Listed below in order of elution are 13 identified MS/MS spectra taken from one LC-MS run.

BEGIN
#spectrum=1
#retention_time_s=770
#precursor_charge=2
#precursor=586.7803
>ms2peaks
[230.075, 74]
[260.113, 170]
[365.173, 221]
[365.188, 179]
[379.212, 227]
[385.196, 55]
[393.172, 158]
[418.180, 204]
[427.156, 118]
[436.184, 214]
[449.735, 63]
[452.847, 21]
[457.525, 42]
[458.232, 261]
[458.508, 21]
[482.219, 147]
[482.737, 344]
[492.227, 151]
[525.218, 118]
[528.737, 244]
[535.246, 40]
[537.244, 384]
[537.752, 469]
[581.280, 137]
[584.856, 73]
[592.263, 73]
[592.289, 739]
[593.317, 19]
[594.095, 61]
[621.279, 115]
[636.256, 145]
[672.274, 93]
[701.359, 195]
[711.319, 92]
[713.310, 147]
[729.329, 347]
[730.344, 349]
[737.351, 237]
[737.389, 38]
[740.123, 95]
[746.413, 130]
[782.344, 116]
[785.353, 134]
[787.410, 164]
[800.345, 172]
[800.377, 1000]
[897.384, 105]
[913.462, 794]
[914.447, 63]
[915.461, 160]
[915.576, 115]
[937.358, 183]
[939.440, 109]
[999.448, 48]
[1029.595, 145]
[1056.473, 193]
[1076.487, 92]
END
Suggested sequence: VC(+57.02)LAHGVC(+57.02)EK (0.99)
Mods: carbamidomethylation on C2 and carbamidomethylation on C8
Elemental formula: C48H81N15O15S2
Intensity explained: 38%
Taxon: Chlamydomonas reinhardtii
Precursor neutral mass: 1171.546 Da
Order not fixed by the main ion series: C8-K10
Annotated peaks: 436.184 [y3]; 535.246 [y4]; 729.329 [y6]; 365.173 [y6^2]; 800.377 [y7]; 913.462 [y8]; 537.244 [y9^2]; 581.280 [b5]; 737.389 [b7]; 418.180 [y3-H2O]; 711.319 [y6-H2O]; 1056.473 [y9-NH3]; 528.737 [y9-NH3^2]; 482.219 [int C(+57.02)LAH]

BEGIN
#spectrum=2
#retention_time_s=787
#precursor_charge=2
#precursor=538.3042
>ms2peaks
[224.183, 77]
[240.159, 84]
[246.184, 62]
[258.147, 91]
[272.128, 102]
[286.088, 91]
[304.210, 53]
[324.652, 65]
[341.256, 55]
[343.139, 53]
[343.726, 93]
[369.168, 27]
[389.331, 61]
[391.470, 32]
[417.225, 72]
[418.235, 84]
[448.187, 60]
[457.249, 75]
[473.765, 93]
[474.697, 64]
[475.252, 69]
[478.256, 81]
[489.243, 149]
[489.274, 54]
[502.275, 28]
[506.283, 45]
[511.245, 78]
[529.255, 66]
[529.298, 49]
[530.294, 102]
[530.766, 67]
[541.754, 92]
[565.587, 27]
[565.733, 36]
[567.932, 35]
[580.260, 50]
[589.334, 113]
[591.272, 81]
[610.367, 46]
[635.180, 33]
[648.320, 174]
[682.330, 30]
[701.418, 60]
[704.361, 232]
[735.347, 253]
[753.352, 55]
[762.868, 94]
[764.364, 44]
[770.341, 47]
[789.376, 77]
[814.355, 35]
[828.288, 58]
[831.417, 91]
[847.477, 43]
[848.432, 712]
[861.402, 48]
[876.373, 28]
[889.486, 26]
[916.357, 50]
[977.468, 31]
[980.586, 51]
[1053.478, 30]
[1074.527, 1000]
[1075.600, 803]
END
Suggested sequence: VKLSTEGVDK (0.90)
Mods: none
Elemental formula: C46H82N12O17
Intensity explained: 34%
Precursor neutral mass: 1074.594 Da
Order not fixed by the main ion series: V1-K2, T5-E6, G7-K10
Annotated peaks: 418.235 [y4]; 648.320 [y6]; 735.347 [y7]; 848.432 [y8]; 341.256 [b3]; 529.255 [y5-H2O]; 831.417 [y8-NH3]; 529.298 [p-H2O^2]; 1075.600 [p]

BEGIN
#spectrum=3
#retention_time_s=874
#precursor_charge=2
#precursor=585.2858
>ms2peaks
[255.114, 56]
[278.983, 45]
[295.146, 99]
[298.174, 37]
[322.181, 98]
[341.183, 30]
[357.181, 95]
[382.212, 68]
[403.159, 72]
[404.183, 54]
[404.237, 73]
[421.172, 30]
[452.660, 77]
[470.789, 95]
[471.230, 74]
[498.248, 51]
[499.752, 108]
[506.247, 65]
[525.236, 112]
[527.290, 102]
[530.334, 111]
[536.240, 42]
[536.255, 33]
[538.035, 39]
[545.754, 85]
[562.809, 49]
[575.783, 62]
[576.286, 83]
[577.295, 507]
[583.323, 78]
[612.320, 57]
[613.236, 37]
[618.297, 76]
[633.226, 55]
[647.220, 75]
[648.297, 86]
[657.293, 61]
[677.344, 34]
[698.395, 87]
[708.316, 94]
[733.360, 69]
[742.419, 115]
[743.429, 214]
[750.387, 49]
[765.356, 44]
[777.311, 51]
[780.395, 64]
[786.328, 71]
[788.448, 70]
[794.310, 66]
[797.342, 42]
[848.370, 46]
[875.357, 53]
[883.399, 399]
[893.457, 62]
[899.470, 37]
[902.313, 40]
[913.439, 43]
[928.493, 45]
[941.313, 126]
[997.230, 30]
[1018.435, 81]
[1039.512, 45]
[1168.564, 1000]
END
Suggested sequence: GTKPEGYDFR (0.90)
Mods: none
Elemental formula: C52H76N14O17
Intensity explained: 15%
Taxon: Chlamydomonas reinhardtii
Precursor neutral mass: 1168.557 Da
Order not fixed by the main ion series: G1-T2, G6-Y7, F9-R10
Annotated peaks: 322.181 [y2]; 657.293 [y5]; 786.328 [y6]; 883.399 [y7]; 506.247 [y8^2]; 733.360 [b7]; 848.370 [b8]; 576.286 [p-H2O^2]

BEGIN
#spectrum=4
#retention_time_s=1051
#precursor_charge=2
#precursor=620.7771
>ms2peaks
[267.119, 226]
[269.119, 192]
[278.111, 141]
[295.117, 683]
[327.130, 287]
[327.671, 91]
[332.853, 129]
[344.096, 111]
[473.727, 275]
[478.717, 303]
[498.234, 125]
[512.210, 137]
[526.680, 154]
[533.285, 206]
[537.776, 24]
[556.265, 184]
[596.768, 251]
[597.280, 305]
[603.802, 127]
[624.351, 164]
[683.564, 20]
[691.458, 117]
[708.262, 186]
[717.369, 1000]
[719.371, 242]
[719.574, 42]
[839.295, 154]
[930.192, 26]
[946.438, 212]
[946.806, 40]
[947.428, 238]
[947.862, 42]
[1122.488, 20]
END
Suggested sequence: MYNDPSMVQR (0.90)
Mods: none
Elemental formula: C51H81N15O17S2
Intensity explained: 34%
Taxon: Chlamydomonas reinhardtii
Precursor neutral mass: 1239.540 Da
Order not fixed by the main ion series: M1-Y2, N3-D4, P5-S6, M7-R10
Annotated peaks: 533.285 [y4]; 717.369 [y6]; 946.438 [y8]; 473.727 [y8^2]; 708.262 [b6]; 327.130 [int NDP]

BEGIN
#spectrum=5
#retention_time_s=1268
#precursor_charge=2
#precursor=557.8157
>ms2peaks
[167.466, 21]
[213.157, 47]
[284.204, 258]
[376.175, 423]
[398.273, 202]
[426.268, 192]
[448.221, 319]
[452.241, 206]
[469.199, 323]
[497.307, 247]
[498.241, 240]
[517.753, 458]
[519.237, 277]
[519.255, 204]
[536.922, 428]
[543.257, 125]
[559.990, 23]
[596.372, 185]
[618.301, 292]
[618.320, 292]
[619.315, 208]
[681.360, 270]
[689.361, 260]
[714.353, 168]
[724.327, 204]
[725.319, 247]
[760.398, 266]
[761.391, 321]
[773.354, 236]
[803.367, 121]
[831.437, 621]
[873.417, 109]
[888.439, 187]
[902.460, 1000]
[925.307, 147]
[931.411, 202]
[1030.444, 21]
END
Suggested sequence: LVAAAAVADGTR (0.99)
Mods: none
Elemental formula: C47H83N15O16
Intensity explained: 41%
Taxon: Chlamydomonas reinhardtii
Precursor neutral mass: 1113.617 Da
Order not fixed by the main ion series: L1-V2, D9-R12
Annotated peaks: 448.221 [y4]; 519.255 [y5]; 618.320 [y6]; 689.361 [y7]; 760.398 [y8]; 831.437 [y9]; 902.460 [y10]; 213.157 [b2]; 426.268 [b5]; 497.307 [b6]; 596.372 [b7]; 398.273 [a5]

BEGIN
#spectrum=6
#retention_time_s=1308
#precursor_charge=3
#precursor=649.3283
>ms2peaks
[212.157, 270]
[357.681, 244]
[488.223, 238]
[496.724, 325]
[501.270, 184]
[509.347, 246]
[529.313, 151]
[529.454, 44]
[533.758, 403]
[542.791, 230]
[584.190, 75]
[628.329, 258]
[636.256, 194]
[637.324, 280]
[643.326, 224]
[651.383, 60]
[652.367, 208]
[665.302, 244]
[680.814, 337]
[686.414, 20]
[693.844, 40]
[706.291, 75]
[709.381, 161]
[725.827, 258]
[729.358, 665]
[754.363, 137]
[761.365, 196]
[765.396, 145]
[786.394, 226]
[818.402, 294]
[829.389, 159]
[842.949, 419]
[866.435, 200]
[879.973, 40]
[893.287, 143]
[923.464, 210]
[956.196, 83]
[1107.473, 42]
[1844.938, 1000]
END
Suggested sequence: TPLLATKNDYDTM(+15.99)YKR (0.90)
Mods: oxidation on M13
Elemental formula: C85H136N22O28S
Intensity explained: 31%
Taxon: Chlamydomonas reinhardtii
Precursor neutral mass: 1944.963 Da
Order not fixed by the main ion series: P2-L4, T6-N8, T12-R16
Annotated peaks: 357.681 [y5^2]; 829.389 [y6]; 496.724 [y7^2]; 1107.473 [y8]; 725.827 [y11^2]; 761.365 [y12^2]; 1844.938 [y15]; 488.223 [y7-NH3^2]; 643.326 [p-H2O^3]

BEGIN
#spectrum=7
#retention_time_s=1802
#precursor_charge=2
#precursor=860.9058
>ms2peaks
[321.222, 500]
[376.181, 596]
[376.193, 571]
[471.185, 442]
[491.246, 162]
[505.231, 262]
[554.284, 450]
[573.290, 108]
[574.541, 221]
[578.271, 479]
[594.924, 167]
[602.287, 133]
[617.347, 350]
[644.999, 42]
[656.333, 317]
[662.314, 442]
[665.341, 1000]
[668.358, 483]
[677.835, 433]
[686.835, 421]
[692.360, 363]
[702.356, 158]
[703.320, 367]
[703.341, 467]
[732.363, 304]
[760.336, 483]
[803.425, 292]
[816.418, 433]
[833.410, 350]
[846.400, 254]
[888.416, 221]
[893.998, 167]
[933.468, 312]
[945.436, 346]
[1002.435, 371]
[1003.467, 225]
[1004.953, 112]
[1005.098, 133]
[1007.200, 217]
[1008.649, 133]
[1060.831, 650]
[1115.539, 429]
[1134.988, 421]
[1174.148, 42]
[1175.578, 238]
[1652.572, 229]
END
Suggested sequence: VEFETLGGGAGAGGQDGAK (0.90)
Mods: none
Elemental formula: C72H113N21O28
Intensity explained: 17%
Taxon: Chlamydomonas reinhardtii
Precursor neutral mass: 1719.797 Da
Order not fixed by the main ion series: V1-F3, L6-G7, G9-G11, A12-K19
Annotated peaks: 703.341 [y8]; 888.416 [y11]; 945.436 [y12]; 1115.539 [y14]; 376.181 [b3]; 505.231 [b4]; 833.410 [b8]

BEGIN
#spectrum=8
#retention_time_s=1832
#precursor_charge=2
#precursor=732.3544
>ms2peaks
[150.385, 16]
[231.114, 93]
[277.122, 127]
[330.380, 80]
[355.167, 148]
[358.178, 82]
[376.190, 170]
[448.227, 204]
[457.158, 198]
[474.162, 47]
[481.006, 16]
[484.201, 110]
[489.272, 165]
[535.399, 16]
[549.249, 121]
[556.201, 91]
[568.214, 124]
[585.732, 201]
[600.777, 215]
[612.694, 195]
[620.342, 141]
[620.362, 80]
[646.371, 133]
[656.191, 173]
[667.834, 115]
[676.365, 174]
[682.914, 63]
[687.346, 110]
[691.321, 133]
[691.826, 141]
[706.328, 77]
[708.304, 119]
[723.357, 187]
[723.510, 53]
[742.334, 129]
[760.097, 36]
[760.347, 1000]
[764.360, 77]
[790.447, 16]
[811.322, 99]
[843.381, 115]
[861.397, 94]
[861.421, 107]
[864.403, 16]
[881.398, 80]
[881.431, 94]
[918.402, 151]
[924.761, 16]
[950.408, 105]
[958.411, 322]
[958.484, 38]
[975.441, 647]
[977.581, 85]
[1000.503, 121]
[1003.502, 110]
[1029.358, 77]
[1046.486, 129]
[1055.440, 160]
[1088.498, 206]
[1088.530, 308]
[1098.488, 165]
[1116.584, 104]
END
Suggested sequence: EFVINTPNDEASK (0.99)
Mods: none
Elemental formula: C63H98N16O24
Intensity explained: 42%
Taxon: Chlamydomonas reinhardtii
Precursor neutral mass: 1462.694 Da
Order not fixed by the main ion series: P7-N8, D9-K13
Annotated peaks: 549.249 [y5]; 760.347 [y7]; 861.397 [y8]; 975.441 [y9]; 1088.530 [y10]; 667.834 [y12^2]; 277.122 [b2]; 376.190 [b3]; 489.272 [b4]; 742.334 [y7-H2O]; 843.381 [y8-H2O]; 958.411 [y9-NH3]; 358.178 [b3-H2O]; 687.346 [b6-NH3]; 723.357 [p-H2O^2]

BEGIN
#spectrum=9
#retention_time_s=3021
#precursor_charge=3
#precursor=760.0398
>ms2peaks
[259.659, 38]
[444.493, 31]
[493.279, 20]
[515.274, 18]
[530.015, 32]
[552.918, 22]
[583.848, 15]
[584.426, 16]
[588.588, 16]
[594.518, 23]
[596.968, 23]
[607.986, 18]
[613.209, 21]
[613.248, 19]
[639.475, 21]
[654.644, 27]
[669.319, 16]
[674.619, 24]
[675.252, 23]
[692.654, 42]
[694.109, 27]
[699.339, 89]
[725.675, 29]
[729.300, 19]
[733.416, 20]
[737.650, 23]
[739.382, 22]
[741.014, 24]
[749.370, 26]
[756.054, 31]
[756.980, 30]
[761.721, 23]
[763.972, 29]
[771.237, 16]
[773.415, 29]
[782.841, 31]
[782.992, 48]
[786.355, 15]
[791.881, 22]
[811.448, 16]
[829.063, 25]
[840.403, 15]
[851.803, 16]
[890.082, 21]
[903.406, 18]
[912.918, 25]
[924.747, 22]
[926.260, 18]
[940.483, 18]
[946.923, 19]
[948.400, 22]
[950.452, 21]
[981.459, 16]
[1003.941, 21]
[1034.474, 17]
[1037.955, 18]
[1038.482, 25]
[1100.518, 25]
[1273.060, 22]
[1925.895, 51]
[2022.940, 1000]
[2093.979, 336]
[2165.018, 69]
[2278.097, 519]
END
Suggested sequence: LAAPTGNDGATKAEFDAMVEAAK (0.90)
Mods: none
Elemental formula: C97H156N26O35S
Intensity explained: 61%
Taxon: Chlamydomonas reinhardtii
Precursor neutral mass: 2277.098 Da
Order not fixed by the main ion series: G6-E14, F15-K23
Annotated peaks: 981.459 [y9]; 912.918 [y18^2]; 1925.895 [y19]; 2022.940 [y20]; 2093.979 [y21]; 2165.018 [y22]; 1038.482 [y21-H2O^2]; 493.279 [b6-H2O]; 2278.097 [p]

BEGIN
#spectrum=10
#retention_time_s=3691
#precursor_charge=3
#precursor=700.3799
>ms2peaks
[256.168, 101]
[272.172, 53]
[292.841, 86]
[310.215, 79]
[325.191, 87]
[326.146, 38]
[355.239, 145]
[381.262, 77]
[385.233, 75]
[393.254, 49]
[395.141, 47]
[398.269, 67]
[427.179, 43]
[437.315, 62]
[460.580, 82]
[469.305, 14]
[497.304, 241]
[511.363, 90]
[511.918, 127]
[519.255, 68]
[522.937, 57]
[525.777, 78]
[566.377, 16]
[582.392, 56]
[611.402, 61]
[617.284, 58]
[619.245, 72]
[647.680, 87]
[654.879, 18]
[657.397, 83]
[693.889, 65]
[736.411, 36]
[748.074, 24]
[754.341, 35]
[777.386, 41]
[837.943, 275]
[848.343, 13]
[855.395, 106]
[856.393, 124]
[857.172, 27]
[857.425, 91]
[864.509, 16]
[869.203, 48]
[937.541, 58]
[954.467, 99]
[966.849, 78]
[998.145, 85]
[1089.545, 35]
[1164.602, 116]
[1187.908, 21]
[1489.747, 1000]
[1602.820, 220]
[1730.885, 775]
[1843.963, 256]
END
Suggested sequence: AALLGALPNNPLVTHDTEPR (0.99)
Mods: none
Elemental formula: C92H151N27O29
Intensity explained: 56%
Taxon: Chlamydomonas reinhardtii
Precursor neutral mass: 2098.118 Da
Order not fixed by the main ion series: A1-L3, G5-A6, P8-N10, P11-L12, D16-E18, P19-R20
Annotated peaks: 272.172 [y2]; 617.284 [y5]; 754.341 [y6]; 855.395 [y7]; 954.467 [y8]; 1164.602 [y10]; 1489.747 [y13]; 1602.820 [y14]; 1730.885 [y16]; 1843.963 [y17]; 256.168 [b3]; 497.304 [b6]; 857.425 [y16-NH3^2]; 310.215 [int PLV]; 326.146 [int PNN]

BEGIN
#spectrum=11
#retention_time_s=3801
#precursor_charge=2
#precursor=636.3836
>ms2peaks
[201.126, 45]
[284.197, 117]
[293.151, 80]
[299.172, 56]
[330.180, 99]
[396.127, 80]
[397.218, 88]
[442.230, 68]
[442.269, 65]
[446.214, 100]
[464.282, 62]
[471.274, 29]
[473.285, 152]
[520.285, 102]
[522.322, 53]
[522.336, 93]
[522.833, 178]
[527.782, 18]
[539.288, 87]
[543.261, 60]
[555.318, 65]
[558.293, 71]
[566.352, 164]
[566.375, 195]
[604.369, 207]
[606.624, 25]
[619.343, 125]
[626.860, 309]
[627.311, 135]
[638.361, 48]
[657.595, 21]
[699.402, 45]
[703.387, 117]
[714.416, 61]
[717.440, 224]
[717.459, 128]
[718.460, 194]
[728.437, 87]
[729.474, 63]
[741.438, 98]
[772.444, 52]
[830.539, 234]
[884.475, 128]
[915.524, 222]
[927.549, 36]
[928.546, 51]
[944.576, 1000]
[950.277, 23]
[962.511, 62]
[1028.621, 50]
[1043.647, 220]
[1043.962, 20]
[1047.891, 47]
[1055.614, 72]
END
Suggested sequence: DIVNILDTIKK (0.99)
Mods: none
Elemental formula: C57H102N14O18
Intensity explained: 36%
Taxon: Chlamydomonas reinhardtii
Precursor neutral mass: 1270.753 Da
Order not fixed by the main ion series: D1-I2, D7-T8, I9-K11
Annotated peaks: 604.369 [y5]; 717.459 [y6]; 830.539 [y7]; 944.576 [y8]; 1043.647 [y9]; 522.322 [y9^2]; 442.230 [b4]; 555.318 [b5]; 884.475 [b8]; 927.549 [y8-NH3]; 464.282 [y8-NH3^2]; 201.126 [a2]

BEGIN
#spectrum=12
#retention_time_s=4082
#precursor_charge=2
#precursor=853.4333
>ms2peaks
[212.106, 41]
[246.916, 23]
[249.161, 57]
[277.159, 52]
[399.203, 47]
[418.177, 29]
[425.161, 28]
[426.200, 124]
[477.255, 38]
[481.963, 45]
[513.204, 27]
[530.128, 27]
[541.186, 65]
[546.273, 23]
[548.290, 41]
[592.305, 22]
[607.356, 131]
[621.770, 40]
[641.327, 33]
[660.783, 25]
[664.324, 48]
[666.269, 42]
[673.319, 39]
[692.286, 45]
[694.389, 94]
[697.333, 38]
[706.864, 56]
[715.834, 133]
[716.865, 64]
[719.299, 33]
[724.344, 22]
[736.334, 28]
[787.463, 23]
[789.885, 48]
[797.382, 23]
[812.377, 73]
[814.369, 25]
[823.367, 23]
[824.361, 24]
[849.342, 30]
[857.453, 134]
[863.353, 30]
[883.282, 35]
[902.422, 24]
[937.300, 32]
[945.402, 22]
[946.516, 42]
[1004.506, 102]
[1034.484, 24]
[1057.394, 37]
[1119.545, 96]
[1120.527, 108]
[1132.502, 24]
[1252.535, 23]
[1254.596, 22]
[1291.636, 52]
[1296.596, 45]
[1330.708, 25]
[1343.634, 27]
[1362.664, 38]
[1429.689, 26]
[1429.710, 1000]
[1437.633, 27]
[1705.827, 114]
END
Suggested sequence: LYPNVDFYSGLVYR (0.90)
Mods: none
Elemental formula: C82H116N18O22
Intensity explained: 42%
Taxon: Chlamydomonas reinhardtii
Precursor neutral mass: 1704.852 Da
Order not fixed by the main ion series: L1-Y2, P3-V5, D6-F7, G10-R14
Annotated peaks: 607.356 [y5]; 694.389 [y6]; 857.453 [y7]; 1119.545 [y9]; 1429.710 [y12]; 249.161 [a2]; 426.200 [int PNVD]; 736.334 [int PNVDFY]

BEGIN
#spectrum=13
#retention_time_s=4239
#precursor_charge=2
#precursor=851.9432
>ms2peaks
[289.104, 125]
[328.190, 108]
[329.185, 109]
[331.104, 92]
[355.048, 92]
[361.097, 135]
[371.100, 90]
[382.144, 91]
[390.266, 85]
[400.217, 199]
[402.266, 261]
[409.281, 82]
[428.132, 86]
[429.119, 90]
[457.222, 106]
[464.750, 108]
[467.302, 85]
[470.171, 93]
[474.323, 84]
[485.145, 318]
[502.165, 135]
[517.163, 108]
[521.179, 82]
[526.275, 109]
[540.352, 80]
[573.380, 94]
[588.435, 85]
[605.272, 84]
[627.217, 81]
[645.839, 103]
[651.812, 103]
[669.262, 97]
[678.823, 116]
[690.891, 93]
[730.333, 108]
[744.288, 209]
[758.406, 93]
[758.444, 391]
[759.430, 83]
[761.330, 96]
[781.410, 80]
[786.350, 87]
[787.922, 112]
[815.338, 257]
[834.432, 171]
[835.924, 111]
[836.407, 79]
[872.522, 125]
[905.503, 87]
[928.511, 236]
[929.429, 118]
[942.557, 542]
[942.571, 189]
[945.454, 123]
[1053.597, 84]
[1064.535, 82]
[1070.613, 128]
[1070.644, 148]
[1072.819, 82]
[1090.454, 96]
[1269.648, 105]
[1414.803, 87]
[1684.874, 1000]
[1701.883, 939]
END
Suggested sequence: QC(+57.02)SSGLQAIADVAAAIK (0.90)
Mods: carbamidomethylation on C2
Elemental formula: C71H123N21O25S
Intensity explained: 25%
Taxon: Chlamydomonas reinhardtii
Precursor neutral mass: 1701.872 Da
Order not fixed by the main ion series: S3-L6, A8-I9, A10-A13, A14-K17
Annotated peaks: 402.266 [y4]; 758.444 [y8]; 942.557 [y10]; 1070.613 [y11]; 1414.803 [y15]; 787.922 [y16^2]; 761.330 [b7]; 945.454 [b9]; 1053.597 [y11-NH3]; 502.165 [b5-H2O]; 744.288 [b7-NH3]; 815.338 [b8-NH3]

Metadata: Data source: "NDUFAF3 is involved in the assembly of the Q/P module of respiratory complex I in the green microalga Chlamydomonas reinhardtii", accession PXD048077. Derived from Chlamydomonas reinhardtii. Experimental condition: material: purified mitochondria; extract: immunoprecipitation eluate. Digestion was done with trypsin. Mass spectrometer: Q Exactive.